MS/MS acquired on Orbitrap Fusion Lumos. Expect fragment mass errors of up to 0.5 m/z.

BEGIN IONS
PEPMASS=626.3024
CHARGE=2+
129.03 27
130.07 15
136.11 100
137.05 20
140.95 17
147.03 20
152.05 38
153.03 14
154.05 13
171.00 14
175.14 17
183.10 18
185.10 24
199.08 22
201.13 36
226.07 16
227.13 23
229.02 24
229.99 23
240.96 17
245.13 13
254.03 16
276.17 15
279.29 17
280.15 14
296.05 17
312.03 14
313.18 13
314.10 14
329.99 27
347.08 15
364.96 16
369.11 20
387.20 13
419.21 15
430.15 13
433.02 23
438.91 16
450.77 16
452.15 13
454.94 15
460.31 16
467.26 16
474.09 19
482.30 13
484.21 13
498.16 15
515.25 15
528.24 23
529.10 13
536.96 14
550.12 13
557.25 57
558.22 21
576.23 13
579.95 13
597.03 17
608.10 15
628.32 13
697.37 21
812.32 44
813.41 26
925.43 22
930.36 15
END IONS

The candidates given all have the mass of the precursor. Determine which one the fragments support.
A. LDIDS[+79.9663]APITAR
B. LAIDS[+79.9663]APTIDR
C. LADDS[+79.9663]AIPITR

(A)

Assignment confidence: almost certain
Fragment assignments:
ion	m/z
y1	175.14
a2	201.13
b2	229.02
y5++	279.29
a3	314.10
y3	347.08
y4	460.31
y5	557.25
y5 13C	558.22
y6	628.32
y7-H3PO4	697.37
y8-H3PO4	812.32
y8-H3PO4 13C	813.41
y9-H3PO4	925.43